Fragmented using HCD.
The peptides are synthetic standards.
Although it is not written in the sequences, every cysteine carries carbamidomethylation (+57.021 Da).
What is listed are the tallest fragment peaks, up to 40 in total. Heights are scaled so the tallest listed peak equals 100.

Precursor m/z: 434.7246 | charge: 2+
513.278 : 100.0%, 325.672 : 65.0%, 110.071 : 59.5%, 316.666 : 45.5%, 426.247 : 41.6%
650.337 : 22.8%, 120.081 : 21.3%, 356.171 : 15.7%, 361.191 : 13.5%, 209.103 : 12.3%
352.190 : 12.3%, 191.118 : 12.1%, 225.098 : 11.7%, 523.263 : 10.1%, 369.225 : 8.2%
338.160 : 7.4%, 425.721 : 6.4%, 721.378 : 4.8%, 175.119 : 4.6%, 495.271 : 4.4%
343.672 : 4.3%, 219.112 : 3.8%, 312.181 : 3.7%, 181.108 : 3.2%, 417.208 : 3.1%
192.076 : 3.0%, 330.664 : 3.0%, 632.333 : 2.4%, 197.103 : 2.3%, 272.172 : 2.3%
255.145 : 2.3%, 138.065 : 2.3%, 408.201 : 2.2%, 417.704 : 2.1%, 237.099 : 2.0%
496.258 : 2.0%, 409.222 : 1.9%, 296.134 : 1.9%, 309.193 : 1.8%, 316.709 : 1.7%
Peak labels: 110.071 H immonium | 120.081 F immonium | 175.119 y1 | 181.108 int. AH-CO | 191.118 a2 | 197.103 int. HS-CO | 209.103 int. AH | 219.112 b2 | 225.098 int. HS | 255.145 y2-NH3 | 272.172 y2 | 296.134 int. AHS | 316.666 y6-H2O^2 | 325.672 y6^2 | 338.160 b3-H2O | 352.190 y7-H2O^2 | 356.171 b3 | 361.191 y7^2 | 369.225 y3 | 409.222 y4-NH3 | 425.721 precursor-H2O^2 | 426.247 y4 | 495.271 y5-H2O | 513.278 y5 | 632.333 y6-H2O | 650.337 y6 | 721.378 y7
Candidates, best first: {"FAHSGPPR": "99%"}
Modifications: none; Elemental formula: C39H57N13O10; Monoisotopic mass: 867.4351 Da; Mass error: -0.6 ppm; Share of listed intensity explained: 92%; Observed mass: 867.435 Da; Residues the ladder does not order: none